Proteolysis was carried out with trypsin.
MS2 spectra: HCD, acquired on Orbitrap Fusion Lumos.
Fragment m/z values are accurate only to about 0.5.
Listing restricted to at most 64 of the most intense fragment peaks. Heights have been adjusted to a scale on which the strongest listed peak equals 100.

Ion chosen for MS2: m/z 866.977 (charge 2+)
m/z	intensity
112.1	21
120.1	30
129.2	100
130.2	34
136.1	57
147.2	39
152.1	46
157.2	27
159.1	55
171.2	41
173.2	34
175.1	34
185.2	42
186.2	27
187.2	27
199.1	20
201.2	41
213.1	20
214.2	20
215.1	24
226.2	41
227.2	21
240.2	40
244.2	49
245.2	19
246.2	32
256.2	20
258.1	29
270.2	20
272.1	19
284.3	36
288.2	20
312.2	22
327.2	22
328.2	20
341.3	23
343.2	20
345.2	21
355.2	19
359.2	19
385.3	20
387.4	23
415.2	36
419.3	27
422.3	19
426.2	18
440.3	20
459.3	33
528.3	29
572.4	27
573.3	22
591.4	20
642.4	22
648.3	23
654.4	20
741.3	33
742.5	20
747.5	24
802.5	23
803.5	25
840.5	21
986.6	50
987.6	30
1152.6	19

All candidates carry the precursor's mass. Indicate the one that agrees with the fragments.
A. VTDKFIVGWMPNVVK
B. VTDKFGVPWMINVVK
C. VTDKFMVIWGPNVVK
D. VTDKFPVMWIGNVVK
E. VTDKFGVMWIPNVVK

Choice B (VTDKFGVPWMINVVK). The b and y ion matches total 7 for A, 11 for B, 6 for C, 6 for D and 9 for E.

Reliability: 0.99
Interpreted peaks: 147.2: y1; 246.2: y2; 345.2: y3; 459.3: y4; 572.4: y5; 986.6: y8; 201.2: b2; 591.4: b5; 648.3: b6; 747.5: b7; 129.2: y1-H2O; 327.2: y3-H2O; 426.2: b4-H2O; 173.2: a2; 288.2: a3; 120.1: imm. F; 159.1: imm. W; 987.6: y8 M+1